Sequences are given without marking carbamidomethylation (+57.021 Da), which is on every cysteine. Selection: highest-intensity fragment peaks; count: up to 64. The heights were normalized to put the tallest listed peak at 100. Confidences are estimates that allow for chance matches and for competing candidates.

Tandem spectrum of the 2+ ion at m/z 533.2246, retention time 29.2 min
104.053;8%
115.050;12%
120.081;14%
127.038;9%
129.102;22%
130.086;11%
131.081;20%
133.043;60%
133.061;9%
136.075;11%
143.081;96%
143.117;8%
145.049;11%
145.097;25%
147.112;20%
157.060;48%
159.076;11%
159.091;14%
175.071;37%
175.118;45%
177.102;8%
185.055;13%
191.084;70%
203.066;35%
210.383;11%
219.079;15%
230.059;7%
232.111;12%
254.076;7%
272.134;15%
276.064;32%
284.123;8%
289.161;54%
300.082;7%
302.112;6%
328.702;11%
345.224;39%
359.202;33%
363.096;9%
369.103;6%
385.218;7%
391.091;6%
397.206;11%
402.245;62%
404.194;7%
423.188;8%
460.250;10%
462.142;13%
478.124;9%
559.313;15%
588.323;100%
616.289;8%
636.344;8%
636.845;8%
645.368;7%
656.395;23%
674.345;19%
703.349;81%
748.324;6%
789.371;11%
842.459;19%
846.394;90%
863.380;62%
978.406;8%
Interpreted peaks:
m/z 175.118: y1 +R
m/z 289.161: y2 +N
m/z 402.245: y3 +I
m/z 588.323: y4 +W
m/z 703.349: y5 +D
m/z 863.380: y6 +C
m/z 978.406: y7 +D
m/z 203.066: b2 +SD
m/z 363.096: b3 +C
m/z 478.124: b4 +D
m/z 272.134: y2-NH3
m/z 385.218: y3-NH3
m/z 423.188: y6-H2O^2
m/z 185.055: b2-H2O
m/z 175.071: a2
m/z 391.091: internal DCD
m/z 462.142: internal CDW
m/z 133.043: imm. C(cam)
m/z 159.091: imm. W
Proposed sequence: SDCDWINR [99%]
Mods: only the fixed ones
Calculated monoisotopic mass: 1064.4345 Da
Mass error: +0.1 ppm
Matched intensity: 43%
Backbone bonds with an ion: 7 of 7
Source protein: Uncharacterized protein LOC116305581 (LOC116305581, A0A6P8J0A0)
Order taken from the database: none

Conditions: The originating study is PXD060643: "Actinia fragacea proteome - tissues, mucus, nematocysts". Sample: Actinia fragacea. Experimental condition: extract: SDT buffer protein extract, trypsin digest. Digestion: trypsin. Instrument used: Q Exactive HF. Fragmentation used: HCD.